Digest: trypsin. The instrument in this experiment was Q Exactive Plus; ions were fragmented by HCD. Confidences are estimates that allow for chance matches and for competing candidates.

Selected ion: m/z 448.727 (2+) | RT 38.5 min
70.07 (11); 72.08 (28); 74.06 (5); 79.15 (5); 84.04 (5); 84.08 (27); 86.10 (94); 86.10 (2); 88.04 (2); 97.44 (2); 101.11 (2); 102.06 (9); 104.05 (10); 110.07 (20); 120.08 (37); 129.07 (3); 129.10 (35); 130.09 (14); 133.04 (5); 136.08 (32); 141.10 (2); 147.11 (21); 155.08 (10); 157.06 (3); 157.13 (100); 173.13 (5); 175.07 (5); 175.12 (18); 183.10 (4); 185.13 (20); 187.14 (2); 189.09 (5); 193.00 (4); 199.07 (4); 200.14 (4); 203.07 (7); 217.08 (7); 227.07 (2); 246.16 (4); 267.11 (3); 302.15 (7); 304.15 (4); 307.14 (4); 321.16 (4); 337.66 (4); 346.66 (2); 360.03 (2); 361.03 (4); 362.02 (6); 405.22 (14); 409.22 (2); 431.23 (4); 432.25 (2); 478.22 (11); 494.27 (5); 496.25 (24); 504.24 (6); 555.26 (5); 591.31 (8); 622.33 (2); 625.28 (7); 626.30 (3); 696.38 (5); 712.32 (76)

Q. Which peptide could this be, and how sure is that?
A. ALSESYAR
Probability correct: 99%

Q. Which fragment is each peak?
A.
mz,ion
84.04,immonium E-18
86.10,immonium L/I
102.06,immonium E
136.08,immonium Y
157.13,a2
175.12,y1
185.13,b2
189.09,int SE-28
199.07,int SE-18
217.08,int SE
246.16,y2
409.22,y3
496.25,y4
712.32,y6

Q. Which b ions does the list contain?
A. b2.